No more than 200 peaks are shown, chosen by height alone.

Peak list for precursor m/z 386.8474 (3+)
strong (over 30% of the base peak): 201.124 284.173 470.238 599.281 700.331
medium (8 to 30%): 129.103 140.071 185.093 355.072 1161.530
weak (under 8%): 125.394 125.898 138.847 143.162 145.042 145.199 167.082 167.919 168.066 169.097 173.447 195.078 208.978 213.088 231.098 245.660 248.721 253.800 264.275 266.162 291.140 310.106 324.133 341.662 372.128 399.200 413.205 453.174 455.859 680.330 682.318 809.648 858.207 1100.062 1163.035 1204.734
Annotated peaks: [(284.173, "y2 +HK"), (399.200, "y3 +D"), (470.238, "y4 +A"), (599.281, "y5 +E"), (700.331, "y6 +T"), (231.098, "b2 +ET"), (129.103, "y1-H2O"), (266.162, "y2-H2O"), (291.140, "y5-H2O++"), (682.318, "y6-H2O"), (341.662, "y6-H2O++"), (213.088, "b2-H2O"), (324.133, "ADH internal"), (453.174, "EADH internal")]
Peptide candidates:
#1 ETDITEADHK: 0.99
Chemical formula: C47H75N13O21
Mass error: +0.3 ppm
Explained intensity: 56%
Neutral mass: 1157.520 Da
Order taken from the database: E1-T2, D3-I4, H9-K10

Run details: Species of origin: Arabidopsis thaliana. Recorded for this sample: strain: Col-0; extract: anti-YFP co-immunoprecipitate. The protease here was trypsin. Source instrument: Q Exactive. The peak lists were processed by MaxQuant, which moves fragments of known charge to their 1+ m/z.